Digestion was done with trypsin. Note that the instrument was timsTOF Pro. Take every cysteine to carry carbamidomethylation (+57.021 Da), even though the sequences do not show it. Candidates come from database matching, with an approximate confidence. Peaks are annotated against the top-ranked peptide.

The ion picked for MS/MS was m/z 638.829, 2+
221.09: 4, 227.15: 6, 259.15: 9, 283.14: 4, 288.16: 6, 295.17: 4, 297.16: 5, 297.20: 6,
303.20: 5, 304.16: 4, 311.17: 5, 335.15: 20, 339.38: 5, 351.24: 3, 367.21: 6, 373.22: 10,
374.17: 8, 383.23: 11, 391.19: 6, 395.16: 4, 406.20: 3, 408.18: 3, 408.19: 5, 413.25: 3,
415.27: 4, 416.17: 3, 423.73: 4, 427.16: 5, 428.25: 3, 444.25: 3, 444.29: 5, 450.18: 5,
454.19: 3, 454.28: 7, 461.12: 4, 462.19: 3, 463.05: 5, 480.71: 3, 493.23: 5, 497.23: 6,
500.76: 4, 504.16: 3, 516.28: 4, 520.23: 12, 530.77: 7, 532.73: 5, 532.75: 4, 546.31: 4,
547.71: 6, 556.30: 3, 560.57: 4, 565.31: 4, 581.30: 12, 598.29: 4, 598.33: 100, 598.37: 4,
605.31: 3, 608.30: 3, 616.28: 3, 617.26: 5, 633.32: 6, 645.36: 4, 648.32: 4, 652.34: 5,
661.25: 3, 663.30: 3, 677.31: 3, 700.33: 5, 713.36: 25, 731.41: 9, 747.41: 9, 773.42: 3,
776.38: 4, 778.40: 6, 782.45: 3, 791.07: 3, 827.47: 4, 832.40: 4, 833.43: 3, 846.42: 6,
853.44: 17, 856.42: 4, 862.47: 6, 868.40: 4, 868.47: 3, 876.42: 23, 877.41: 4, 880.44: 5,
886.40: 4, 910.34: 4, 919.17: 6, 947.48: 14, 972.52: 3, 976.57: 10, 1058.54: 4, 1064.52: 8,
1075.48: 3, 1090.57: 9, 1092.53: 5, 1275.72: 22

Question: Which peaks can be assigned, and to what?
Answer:
mz,ion
373.22,y3
598.33,y5
713.36,y6
876.42,y7
1090.57,y9
288.16,b3
776.38,b7
581.30,y5-NH3
383.23,b4-H2O
493.23,int TLYD

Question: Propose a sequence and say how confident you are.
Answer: SVTLYDPQPTR - 99%

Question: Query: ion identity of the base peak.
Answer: The identity of the m/z 598.33 peak is y5: the last 5 residues (PQPTR), charge 1+.

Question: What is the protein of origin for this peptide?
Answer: Ubiquitin-activating enzyme E1 1 (ptr3, O94609), residues 63 to 73.

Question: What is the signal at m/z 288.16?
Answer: The ion observed at m/z 288.16 is b3. It represents the first 3 residues (SVT), charge 1+.

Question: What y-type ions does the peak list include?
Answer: y3, y5, y6, y7 and y9.